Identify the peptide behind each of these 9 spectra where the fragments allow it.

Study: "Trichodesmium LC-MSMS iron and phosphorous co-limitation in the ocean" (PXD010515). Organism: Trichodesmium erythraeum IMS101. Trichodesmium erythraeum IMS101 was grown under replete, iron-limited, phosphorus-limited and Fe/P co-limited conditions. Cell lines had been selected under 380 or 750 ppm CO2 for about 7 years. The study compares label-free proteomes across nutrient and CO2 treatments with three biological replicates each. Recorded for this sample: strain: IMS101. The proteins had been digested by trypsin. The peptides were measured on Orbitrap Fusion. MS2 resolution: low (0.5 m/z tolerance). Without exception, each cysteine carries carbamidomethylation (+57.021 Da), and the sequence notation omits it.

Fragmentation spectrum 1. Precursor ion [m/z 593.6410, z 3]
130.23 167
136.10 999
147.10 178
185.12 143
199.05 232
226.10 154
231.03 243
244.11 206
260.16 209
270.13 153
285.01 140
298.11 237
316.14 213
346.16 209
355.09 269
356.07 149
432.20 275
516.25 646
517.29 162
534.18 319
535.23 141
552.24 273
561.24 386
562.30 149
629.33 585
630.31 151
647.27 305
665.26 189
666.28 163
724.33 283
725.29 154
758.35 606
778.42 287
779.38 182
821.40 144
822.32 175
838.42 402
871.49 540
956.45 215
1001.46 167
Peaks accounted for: 147.10 -> y1 +K | 260.16 -> y2 +I | 432.20 -> y4 +AT | 561.24 -> y5 +E | 724.33 -> y6 +Y | 838.42 -> y7 +N | 1001.46 -> y8 +Y | 552.24 -> b5 | 665.26 -> b6 +L | 778.42 -> b7 +L | 821.40 -> y7-NH3 | 534.18 -> b5-H2O | 647.27 -> b6-H2O | 226.10 -> b2-NH3 or b4 2+ | 136.10 -> immonium Y | 562.30 -> y5 isotope | 725.29 -> y6 isotope | 779.38 -> b7 isotope
Candidates, best first:
#1 NQAHTLLYNYEATIK (confident)

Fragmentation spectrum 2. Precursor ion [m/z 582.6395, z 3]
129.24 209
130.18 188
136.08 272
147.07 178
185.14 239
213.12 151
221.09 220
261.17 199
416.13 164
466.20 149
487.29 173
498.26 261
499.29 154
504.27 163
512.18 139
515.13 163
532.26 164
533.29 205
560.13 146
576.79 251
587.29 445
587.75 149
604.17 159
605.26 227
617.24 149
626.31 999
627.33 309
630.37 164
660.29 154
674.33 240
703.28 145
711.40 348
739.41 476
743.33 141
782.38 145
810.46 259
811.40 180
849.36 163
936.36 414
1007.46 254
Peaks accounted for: 147.07 -> y1 +K | 261.17 -> y2 +N | 605.26 -> y5 +SKE | 849.36 -> y7 +ED | 936.36 -> y8 +S | 1007.46 -> y9 +A | 504.27 -> y9 2+ | 136.08 -> b2 2+ +IR | 498.26 -> b4 +LD | 626.31 -> b5 +Q | 739.41 -> b6 +L | 810.46 -> b7 +A | 743.33 -> b13 2+ | 587.29 -> y5-H2O | 703.28 -> y6-NH3 | 711.40 -> a6 | 576.79 -> p-H2O 3+ | 627.33 -> b5 isotope
Candidates, best first:
#1 IRLDQLASEDSKENK (confident)

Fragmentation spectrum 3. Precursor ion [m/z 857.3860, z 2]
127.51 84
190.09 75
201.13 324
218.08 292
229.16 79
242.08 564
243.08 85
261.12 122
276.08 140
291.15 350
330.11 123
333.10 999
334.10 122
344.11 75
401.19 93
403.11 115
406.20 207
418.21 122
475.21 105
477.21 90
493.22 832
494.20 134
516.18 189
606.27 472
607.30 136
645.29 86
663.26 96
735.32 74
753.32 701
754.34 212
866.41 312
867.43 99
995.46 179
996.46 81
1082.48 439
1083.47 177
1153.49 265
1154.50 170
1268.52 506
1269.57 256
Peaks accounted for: 291.15 -> y3 +GSK | 406.20 -> y4 +D | 493.22 -> y5 +S | 606.27 -> y6 +I | 753.32 -> y7 +F | 866.41 -> y8 +I | 995.46 -> y9 +E | 1082.48 -> y10 +S | 1153.49 -> y11 +A | 1268.52 -> y12 +D | 218.08 -> b2 +GC | 333.10 -> b3 +D | 475.21 -> y5-H2O | 735.32 -> y7-H2O | 190.09 -> a2 | 418.21 -> a4 | 494.20 -> y5 isotope | 607.30 -> y6 isotope | 754.34 -> y7 isotope | 867.43 -> y8 isotope | 996.46 -> y9 isotope | 1083.47 -> y10 isotope | 1154.50 -> y11 isotope | 1269.57 -> y12 isotope
Candidates, best first:
#1 GCDIDASEIFISDGSK (confident)

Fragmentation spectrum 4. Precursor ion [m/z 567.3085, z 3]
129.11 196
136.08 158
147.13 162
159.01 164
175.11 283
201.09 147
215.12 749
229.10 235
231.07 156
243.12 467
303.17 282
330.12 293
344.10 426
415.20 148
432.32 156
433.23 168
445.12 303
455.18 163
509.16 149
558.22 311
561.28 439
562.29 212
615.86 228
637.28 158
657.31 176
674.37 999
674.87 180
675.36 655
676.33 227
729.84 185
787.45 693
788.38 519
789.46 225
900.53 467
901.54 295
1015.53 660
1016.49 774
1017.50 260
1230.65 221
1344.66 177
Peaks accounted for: 175.11 -> y1 +R | 303.17 -> y2 +K | 432.32 -> y3 +E | 561.28 -> y4 +E | 674.37 -> y5 +L | 787.45 -> y6 +I | 900.53 -> y7 +L | 1015.53 -> y8 +D | 1344.66 -> y11 +DDV | 729.84 -> y12 2+ +L | 243.12 -> b2 +LE | 415.20 -> y3-NH3 | 215.12 -> a2 | 558.22 -> y9 2+ or a5 | 657.31 -> y5-NH3 or a6 | 562.29 -> y4 isotope | 901.54 -> y7 isotope
Candidates, best first:
#1 LELDDVDLILEEKR (confident)

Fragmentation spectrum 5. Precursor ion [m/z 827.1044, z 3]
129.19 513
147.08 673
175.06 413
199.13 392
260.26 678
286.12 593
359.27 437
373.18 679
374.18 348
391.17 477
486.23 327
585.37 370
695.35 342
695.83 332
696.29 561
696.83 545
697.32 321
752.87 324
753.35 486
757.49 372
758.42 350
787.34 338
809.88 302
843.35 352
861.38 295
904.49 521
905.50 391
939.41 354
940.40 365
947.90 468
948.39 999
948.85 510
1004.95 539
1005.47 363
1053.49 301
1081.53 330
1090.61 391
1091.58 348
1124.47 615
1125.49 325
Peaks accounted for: 147.08 -> y1 +K | 260.26 -> y2 +I | 359.27 -> y3 +V | 585.37 -> y5 +LI | 757.49 -> y7 +GD | 904.49 -> y8 +F | 1090.61 -> y9 +W | 175.06 -> b2 +SS | 391.17 -> b4 +ES | 940.40 -> b9 | 1053.49 -> b10 +L | 1124.47 -> b11 +A | 695.35 -> b13 2+ +HQ | 948.39 -> b17 2+ | 1004.95 -> b18 2+ +L | 286.12 -> b3-H2O | 486.23 -> b5-H2O | 1125.49 -> b11 isotope
Candidates, best first:
#1 SSESIVAHELAHQWFGDLIVIK (confident)

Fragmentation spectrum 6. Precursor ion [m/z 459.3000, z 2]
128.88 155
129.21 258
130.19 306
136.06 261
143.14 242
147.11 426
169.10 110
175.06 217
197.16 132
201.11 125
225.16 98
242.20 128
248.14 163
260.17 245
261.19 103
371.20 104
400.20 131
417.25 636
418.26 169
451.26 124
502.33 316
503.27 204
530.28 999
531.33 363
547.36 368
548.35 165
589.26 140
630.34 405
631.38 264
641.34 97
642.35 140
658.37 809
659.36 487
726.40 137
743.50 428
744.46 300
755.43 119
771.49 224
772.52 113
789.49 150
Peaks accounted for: 147.11 -> y1 +K | 260.17 -> y2 +L | 642.35 -> y5 +IRI | 789.49 -> y6 +F | 658.37 -> b5 | 771.49 -> b6 +L | 242.20 -> y2-H2O | 371.20 -> b3-H2O | 641.34 -> b5-NH3 | 248.14 -> a2
Candidates, best first:
#1 QFIRILK (likely)
#2 RLFIQLK (unlikely)

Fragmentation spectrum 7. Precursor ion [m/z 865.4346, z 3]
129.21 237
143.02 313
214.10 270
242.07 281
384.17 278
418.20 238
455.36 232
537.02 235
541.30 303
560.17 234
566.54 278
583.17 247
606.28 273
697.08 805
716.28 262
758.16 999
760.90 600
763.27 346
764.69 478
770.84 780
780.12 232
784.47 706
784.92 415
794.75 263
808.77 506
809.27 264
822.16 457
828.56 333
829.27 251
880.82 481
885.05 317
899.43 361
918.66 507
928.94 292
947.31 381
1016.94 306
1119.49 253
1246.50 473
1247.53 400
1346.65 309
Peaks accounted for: nothing assigned
Candidates, best first: unidentified

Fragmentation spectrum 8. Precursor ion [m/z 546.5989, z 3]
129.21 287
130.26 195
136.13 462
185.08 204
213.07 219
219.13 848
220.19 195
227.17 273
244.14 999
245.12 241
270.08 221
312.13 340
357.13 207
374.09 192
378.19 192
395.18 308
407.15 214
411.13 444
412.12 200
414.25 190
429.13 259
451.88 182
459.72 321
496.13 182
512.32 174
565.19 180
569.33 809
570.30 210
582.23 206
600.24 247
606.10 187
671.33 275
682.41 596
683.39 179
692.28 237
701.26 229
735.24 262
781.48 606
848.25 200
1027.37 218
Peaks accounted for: nothing assigned
Candidates, best first: no peptide assigned

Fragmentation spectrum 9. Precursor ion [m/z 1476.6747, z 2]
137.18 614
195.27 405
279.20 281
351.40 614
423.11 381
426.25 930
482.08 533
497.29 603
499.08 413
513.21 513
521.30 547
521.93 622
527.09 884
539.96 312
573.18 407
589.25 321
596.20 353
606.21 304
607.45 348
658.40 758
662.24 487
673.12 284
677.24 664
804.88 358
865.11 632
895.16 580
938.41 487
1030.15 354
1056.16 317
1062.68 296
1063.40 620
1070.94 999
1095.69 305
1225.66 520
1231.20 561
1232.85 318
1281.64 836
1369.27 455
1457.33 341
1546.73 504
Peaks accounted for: nothing assigned
Candidates, best first: unknown